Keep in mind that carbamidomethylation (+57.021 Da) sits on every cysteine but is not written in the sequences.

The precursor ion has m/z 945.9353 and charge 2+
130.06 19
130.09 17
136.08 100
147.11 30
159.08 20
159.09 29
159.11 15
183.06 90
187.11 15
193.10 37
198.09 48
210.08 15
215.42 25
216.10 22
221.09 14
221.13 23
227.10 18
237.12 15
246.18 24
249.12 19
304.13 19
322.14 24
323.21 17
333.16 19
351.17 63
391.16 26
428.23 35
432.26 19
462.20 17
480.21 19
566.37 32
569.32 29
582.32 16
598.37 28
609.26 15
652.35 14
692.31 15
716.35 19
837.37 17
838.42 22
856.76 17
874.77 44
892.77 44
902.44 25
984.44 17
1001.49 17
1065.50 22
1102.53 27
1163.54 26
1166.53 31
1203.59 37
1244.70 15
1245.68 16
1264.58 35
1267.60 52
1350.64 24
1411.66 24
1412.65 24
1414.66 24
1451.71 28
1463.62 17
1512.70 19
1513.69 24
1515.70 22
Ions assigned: 147.11 [y1 +K], 246.18 [y2 +V], 432.26 [y3 +W], 569.32 [y4 +H], 1163.54 [y8], 1264.58 [y9 +T], 1411.66 [y10 +F], 1512.70 [y11 +T], 159.08 [b2 +AS], 216.10 [b3 +G], 480.21 [b5 +YT], 130.09 [y1-NH3], 198.09 [b3-H2O], 462.20 [b5-H2O], 609.26 [b6-H2O], 304.13 [GYT-H2O internal], 322.14 [GYT internal], 136.08 [imm(Y)], 159.09 [imm(W)]
Putative IDs:
  ASGYTFTNYWMHWVK - 99%
Modifications: none
Explained intensity: 32%
Bond coverage: 10 of 14

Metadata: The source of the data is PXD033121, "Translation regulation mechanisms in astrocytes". Species: Mus musculus. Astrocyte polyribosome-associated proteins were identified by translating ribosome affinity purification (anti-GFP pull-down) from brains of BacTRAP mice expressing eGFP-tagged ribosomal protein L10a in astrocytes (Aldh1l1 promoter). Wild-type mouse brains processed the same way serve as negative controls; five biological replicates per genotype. Digestion enzyme: trypsin. Tandem mass spectra were obtained on Q Exactive HF by means of HCD fragmentation.